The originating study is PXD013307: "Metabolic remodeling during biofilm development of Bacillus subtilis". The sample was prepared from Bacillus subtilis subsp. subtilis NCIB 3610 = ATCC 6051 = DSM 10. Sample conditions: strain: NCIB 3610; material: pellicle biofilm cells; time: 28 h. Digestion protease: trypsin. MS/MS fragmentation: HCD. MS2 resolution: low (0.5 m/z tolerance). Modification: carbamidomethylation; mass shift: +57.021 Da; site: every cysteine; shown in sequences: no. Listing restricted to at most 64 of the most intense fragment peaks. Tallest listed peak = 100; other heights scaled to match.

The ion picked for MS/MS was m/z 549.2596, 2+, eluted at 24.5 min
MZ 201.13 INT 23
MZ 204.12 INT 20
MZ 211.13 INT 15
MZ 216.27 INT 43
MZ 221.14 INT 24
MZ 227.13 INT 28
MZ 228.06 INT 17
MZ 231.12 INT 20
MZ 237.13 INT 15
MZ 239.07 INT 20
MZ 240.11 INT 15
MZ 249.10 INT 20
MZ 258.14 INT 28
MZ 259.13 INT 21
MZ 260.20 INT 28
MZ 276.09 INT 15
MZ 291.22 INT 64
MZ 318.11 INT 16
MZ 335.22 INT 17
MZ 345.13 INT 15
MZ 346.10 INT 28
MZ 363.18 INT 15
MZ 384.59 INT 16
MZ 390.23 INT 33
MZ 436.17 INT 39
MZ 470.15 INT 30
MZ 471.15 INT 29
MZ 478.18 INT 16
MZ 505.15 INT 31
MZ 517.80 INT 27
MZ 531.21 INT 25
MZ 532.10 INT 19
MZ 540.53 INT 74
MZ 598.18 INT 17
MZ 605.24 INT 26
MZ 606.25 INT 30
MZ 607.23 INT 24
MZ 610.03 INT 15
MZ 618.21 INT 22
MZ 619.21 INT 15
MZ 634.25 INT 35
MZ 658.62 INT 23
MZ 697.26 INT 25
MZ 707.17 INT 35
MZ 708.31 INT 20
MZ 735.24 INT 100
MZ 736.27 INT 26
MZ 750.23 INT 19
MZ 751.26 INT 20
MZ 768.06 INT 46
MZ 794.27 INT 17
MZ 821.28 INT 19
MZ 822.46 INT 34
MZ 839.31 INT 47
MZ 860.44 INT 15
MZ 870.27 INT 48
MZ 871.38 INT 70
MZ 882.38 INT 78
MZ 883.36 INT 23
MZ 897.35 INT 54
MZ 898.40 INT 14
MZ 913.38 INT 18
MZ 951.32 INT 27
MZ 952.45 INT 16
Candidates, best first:
#1 NTFTEDVSGK | 99%
Modified residues: none; Error: +0.9 ppm; Share of listed intensity explained: 37%; Cleavages seen: 8 of 9; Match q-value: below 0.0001; Protein's organism: Bacillus subtilis; Precursor neutral mass: 1096.505 Da; Residues the ladder does not order: N1-T2
Ions assigned:
m/z 735.24: y7
m/z 882.38: y8
m/z 540.53: precursor-H2O++
m/z 291.22: y3
m/z 216.27: b2
m/z 436.17: a4
m/z 634.25: y6
m/z 390.23: y4
m/z 505.15: y5
m/z 346.10: b3-NH3
m/z 951.32: b9
m/z 736.27: y7 iso1
m/z 883.36: y8 iso1
m/z 204.12: y2
m/z 335.22: a3
m/z 952.45: b9 iso1
m/z 363.18: b3
m/z 345.13: b3-H2O